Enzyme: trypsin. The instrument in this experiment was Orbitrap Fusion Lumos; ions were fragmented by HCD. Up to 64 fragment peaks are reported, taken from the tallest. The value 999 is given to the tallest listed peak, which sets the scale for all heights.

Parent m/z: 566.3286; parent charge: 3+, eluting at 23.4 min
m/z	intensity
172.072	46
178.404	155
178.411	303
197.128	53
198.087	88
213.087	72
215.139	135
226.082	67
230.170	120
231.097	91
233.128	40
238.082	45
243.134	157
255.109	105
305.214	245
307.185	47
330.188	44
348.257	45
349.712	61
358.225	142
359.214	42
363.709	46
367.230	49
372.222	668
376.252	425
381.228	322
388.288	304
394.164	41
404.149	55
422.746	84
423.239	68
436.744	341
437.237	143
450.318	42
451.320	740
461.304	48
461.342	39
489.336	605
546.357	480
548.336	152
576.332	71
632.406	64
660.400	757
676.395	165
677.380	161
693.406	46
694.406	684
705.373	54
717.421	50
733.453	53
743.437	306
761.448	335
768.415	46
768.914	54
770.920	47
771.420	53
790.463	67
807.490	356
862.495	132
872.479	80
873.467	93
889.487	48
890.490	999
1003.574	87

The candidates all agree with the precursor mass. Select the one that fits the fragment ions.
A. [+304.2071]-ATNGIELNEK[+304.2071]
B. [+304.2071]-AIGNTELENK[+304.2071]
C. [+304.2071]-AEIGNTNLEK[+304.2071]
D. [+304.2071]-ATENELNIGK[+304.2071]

B = [+304.2071]-AIGNTELENK[+304.2071].

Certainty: 0.99
Explained peaks:
| m/z | ion |
|---|---|
| 172.072 | GN internal |
| 213.087 | TE-H2O internal |
| 215.139 | EL-CO internal |
| 231.097 | TE internal |
| 243.134 | EL internal |
| 305.214 | cleaved tag |
| 348.257 | a1+ |
| 376.252 | b1+ |
| 451.320 | y1+ |
| 461.342 | a2+ |
| 489.336 | b2+ |
| 546.357 | b3+ |
| 548.336 | y2-NH3+ |
| 632.406 | a4+ |
| 660.400 | b4+ |
| 676.395 | y3-H2O+ |
| 677.380 | y3-NH3+ |
| 694.406 | y3+ |
| 733.453 | a5+ |
| 743.437 | b5-H2O+ |
| 761.448 | b5+ |
| 790.463 | y4-NH3+ |
| 807.490 | y4+ |
| 862.495 | a6+ |
| 872.479 | b6-H2O+ |
| 873.467 | b6-NH3+ |
| 890.490 | b6+ |
| 1003.574 | b7+ |